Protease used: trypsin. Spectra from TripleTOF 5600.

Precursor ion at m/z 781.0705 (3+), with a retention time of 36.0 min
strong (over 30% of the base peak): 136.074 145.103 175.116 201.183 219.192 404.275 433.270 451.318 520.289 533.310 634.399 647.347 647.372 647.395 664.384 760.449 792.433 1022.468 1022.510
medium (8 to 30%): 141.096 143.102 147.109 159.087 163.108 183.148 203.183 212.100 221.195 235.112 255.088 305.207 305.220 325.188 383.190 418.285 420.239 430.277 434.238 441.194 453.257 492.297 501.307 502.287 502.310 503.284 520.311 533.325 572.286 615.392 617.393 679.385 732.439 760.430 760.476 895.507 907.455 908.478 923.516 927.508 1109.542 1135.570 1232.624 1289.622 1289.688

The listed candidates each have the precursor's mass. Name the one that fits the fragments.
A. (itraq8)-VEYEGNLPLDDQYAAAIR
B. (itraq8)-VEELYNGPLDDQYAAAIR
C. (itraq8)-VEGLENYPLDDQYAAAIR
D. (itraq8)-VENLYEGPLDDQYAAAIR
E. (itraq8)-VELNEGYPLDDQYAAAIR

(itraq8)-VENLYEGPLDDQYAAAIR, choice D.

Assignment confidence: 0.99
Ion assignments: y1 (175.12) | y4 (430.28) | y5 (501.31) | y6 (664.38) | y7 (792.43) | y8 (907.46) | y9 (1022.51) | y10 (1135.57) | y11 (1232.62) | b1 (404.28) | b2 (533.33) | b3 (647.37) | b4 (760.45) | b5 (923.52) | y6-NH3 (647.35) | GPLD internal (383.19) | PLDD internal (441.19) | immonium Y (136.07)